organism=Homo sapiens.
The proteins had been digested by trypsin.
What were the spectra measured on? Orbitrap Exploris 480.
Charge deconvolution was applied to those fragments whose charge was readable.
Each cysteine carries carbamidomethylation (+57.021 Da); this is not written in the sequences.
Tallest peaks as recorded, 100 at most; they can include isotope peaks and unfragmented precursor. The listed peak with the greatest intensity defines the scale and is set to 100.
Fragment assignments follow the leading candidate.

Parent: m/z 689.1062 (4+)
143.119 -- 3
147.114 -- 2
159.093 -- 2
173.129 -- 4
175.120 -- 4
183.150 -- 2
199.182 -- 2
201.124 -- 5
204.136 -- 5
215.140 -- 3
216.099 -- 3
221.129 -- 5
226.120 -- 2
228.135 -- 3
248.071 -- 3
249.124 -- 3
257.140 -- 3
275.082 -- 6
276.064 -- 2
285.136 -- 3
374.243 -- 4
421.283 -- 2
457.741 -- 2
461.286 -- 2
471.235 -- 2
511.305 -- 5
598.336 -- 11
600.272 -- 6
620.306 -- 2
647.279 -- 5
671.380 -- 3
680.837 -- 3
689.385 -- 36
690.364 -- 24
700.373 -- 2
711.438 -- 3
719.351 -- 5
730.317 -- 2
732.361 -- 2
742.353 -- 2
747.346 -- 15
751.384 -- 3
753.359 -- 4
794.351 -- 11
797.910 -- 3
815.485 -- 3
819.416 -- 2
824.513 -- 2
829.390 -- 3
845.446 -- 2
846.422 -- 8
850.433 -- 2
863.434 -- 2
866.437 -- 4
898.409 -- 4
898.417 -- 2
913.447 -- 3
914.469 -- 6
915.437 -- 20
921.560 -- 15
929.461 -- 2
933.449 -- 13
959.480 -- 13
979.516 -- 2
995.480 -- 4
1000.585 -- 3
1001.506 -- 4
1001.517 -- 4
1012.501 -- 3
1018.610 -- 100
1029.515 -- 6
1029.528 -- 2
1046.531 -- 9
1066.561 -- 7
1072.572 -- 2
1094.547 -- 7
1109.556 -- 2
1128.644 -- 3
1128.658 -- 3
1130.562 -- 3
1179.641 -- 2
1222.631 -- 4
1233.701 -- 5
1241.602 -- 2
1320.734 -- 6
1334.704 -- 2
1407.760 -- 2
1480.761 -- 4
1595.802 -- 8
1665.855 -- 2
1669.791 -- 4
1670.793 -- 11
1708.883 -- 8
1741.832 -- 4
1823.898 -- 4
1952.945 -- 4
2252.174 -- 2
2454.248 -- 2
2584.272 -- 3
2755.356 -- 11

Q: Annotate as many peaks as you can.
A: 1018.61 is y10, 915.44 is b8-H2O, 747.35 is b6, 921.56 is y9, 933.45 is b8, 598.34 is y6, 1046.53 is b9, 846.42 is b7, 600.27 is b5, 1320.73 is y13, 1029.52 is b9-NH3, 275.08 is internal NC, 719.35 is a6, 1233.70 is y12, 204.14 is y2, 511.31 is y5, 201.12 is internal SL, 1480.76 is y14, 173.13 is internal SL-CO, 374.24 is y4, 829.39 is b7-NH3, 228.14 is internal IN, 248.07 is internal CS, 797.91 is y15 2+, 1128.66 is y11-H2O, 216.10 is internal SQ, 824.51 is y8, 147.11 is y1, 730.32 is b6-NH3, 471.24 is b4, 421.28 is internal PPLI, 845.45 is y16-H2O 2+, 226.12 is internal QP, 461.29 is y9 2+

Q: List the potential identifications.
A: {"NNKNEFVSLINCSSQPPLISHGIGK": 0.99}

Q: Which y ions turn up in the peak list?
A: y1, y2, y4, y5, y6, y8, y9, y10, y12, y13, y14 and y15.

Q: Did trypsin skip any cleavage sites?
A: missed=1; after K3.

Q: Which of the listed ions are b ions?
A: b4, b5, b6, b7, b8 and b9.